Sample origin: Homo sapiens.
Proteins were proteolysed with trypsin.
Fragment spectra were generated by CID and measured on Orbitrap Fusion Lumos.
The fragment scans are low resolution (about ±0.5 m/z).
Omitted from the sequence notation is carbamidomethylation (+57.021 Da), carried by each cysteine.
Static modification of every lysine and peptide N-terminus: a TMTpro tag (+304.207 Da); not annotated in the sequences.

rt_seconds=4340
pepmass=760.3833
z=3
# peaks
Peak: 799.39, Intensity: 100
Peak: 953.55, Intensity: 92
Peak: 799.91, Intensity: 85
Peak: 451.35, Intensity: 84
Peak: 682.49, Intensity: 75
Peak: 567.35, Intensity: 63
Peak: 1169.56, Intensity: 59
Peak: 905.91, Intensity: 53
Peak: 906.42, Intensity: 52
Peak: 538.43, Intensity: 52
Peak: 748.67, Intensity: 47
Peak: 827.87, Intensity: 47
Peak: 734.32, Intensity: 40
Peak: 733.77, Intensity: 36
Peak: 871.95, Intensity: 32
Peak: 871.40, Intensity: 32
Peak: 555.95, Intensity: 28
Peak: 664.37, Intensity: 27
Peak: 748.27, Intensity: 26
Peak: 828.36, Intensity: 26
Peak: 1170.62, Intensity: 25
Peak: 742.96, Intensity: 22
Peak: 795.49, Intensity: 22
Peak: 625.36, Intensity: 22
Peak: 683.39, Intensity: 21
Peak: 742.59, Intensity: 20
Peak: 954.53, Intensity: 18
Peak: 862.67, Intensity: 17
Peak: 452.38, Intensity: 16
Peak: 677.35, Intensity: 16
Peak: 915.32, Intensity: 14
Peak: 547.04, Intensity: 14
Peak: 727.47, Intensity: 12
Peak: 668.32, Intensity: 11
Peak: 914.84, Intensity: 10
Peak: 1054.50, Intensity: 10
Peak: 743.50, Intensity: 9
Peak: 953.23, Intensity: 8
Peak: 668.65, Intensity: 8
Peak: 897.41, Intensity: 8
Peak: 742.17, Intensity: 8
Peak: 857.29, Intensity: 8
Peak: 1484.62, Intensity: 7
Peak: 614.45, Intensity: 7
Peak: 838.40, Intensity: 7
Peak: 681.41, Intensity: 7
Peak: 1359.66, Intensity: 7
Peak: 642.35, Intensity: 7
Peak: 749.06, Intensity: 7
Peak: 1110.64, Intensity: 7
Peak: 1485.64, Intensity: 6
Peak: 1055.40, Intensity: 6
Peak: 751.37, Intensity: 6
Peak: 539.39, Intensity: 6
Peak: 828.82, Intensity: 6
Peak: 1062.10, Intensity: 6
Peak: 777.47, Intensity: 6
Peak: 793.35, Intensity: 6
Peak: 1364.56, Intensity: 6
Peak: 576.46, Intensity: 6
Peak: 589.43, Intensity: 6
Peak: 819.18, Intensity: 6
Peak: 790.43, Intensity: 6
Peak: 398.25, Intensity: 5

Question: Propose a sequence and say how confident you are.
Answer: {"MSDSLDTDPSMLGSSK": "confident"}

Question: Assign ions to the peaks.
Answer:
m/z 799.39: b12^2+
m/z 953.55: b6
m/z 451.35: y1
m/z 682.49: y4
m/z 1169.56: b8
m/z 905.91: b15-H2O^2+
m/z 538.43: y2
m/z 827.87: b13^2+
m/z 733.77: b11-H2O^2+
m/z 871.40: b14^2+
m/z 555.95: y8^2+
m/z 1170.62: b8 isotope
m/z 742.96: b11^2+
m/z 795.49: y5
m/z 625.36: y3
m/z 683.39: y4 isotope
m/z 954.53: b6 isotope
m/z 862.67: b14-H2O^2+
m/z 452.38: y1 isotope
m/z 677.35: b10^2+
m/z 915.32: b15^2+
m/z 547.04: y8-H2O^2+
m/z 668.32: b10-H2O^2+
m/z 1054.50: b7
m/z 1484.62: b11
m/z 838.40: b5
m/z 1110.64: y8
m/z 1485.64: b11 isotope
m/z 1055.40: b7 isotope
m/z 539.39: y2 isotope
m/z 777.47: y5-H2O
m/z 576.46: b8-H2O^2+
m/z 790.43: b12-H2O^2+
m/z 398.25: y5^2+

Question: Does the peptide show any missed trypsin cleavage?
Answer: Missed sites: 0.